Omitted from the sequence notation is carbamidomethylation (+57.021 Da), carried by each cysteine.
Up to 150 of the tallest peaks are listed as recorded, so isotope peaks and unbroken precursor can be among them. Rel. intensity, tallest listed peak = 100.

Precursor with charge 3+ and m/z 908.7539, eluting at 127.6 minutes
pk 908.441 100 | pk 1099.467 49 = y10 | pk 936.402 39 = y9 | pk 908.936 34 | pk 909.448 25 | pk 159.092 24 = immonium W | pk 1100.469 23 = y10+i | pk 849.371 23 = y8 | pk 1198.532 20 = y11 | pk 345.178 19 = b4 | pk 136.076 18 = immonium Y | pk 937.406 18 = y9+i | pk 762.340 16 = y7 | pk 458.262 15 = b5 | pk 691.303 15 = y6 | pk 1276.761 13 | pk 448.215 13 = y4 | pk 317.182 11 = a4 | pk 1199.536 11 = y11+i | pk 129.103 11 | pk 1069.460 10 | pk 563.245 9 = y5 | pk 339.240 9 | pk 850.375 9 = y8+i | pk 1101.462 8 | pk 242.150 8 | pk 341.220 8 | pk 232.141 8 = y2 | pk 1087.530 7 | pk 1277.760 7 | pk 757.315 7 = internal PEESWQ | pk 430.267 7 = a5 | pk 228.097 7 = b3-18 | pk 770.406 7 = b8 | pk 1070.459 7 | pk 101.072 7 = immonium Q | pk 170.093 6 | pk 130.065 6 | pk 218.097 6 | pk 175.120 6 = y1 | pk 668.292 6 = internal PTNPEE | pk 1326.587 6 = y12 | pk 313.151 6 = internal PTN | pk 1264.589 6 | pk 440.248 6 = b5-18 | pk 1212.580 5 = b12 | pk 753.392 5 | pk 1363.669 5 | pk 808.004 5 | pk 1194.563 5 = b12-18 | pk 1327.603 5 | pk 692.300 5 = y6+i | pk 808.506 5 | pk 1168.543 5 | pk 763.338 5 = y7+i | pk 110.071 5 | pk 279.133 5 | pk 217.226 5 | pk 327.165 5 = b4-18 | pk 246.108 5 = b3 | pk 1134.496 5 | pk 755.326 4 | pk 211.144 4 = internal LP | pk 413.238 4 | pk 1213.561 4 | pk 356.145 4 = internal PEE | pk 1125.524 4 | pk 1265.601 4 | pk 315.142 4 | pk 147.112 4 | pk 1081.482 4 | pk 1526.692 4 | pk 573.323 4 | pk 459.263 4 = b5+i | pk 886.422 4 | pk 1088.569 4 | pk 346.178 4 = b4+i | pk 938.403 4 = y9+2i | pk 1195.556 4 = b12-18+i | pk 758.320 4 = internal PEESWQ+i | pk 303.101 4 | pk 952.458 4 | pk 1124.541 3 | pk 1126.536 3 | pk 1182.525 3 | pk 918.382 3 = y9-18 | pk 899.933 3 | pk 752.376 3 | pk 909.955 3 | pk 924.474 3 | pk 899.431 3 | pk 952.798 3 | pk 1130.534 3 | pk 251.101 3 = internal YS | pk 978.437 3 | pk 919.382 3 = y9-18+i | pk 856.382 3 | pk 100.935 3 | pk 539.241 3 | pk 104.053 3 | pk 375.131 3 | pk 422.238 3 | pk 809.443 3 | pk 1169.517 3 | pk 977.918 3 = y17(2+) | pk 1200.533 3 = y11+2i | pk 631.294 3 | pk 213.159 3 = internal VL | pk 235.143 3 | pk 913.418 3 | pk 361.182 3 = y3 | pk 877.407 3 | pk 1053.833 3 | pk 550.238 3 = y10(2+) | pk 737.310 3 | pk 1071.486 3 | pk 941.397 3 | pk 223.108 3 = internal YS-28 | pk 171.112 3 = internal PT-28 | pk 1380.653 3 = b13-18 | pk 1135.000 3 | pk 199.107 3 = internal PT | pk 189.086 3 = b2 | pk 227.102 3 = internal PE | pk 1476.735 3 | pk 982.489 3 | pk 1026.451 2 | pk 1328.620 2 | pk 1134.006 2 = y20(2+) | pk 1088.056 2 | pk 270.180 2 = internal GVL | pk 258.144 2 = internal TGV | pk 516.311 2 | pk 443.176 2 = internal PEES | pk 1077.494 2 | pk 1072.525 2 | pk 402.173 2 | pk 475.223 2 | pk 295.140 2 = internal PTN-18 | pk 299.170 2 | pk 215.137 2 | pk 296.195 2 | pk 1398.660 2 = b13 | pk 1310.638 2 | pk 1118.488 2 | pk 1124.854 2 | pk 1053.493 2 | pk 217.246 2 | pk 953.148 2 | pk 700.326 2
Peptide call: STGVLPTNPEESWQVYSSAQDSEGR, 0.99
Mods: none; Bond coverage: 18 of 24; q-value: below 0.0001; Organism: Homo sapiens; Observed mass: 2723.240 Da; Order not fixed by the main ion series: S1-T2, P6-N8, P9-S12

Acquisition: The biological source of the sample is Homo sapiens. Sample conditions: material: brain tissue; clinical group: idiopathic Parkinson's disease. Digestion was done with trypsin. Instrument and fragmentation method: Q Exactive HF, HCD.